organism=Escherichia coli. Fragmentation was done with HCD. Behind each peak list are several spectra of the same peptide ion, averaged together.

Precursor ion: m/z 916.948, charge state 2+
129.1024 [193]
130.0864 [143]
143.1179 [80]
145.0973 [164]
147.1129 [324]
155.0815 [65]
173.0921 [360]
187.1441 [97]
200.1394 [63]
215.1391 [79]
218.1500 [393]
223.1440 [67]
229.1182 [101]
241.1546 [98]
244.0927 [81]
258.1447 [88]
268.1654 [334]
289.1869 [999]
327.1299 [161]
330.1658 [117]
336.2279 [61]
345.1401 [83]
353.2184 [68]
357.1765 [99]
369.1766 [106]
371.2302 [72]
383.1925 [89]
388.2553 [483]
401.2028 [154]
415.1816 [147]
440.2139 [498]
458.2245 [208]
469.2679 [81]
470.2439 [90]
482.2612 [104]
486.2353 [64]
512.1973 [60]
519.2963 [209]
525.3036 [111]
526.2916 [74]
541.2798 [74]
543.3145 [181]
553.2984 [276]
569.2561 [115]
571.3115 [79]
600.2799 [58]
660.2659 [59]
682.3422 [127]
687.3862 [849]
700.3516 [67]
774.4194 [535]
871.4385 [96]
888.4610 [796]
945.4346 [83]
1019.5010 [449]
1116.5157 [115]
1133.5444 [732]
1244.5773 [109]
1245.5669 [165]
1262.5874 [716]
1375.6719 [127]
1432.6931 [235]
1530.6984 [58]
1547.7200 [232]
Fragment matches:
129.1024  y1-H2O
130.0864  y1-NH3
145.0973  a2
147.1129  y1
155.0815  b2-H2O
173.0921  b2
187.1441  internal-TI-CO
200.1394  y2-H2O
215.1391  internal-TI
218.1500  y2
229.1182  internal-ID
244.0927  internal-EN
268.1654  b3-H2O
289.1869  y3
330.1658  internal-TID
357.1765  internal-LEN
371.2302  y4-NH3
383.1925  b4-H2O
388.2553  y4
401.2028  b4
415.1816  internal-DGLE
440.2139  b5-H2O
458.2245  b5
470.2439  internal-PAMVA
519.2963  y5
541.2798  internal-PAMVAA
543.3145  a6
553.2984  b6-H2O
571.3115  b6
682.3422  b7-H2O
687.3862  y7
700.3516  b7
774.4194  y8
871.4385  y9-NH3
888.4610  y9
945.4346  b9
1019.5010  y10
1116.5157  y11-NH3
1133.5444  y11
1244.5773  y12-H2O
1245.5669  y12-NH3
1262.5874  y12
1375.6719  y13
1432.6931  y14
1530.6984  y15-NH3
1547.7200  y15
Best hit: ATIDGLENMNSPAMVAAK
Confidence: 99%
Not ruled out: none found
Calculated mass: 1831.8808 Da
Share of listed intensity explained: 88%
Cleavages seen: 15 of 17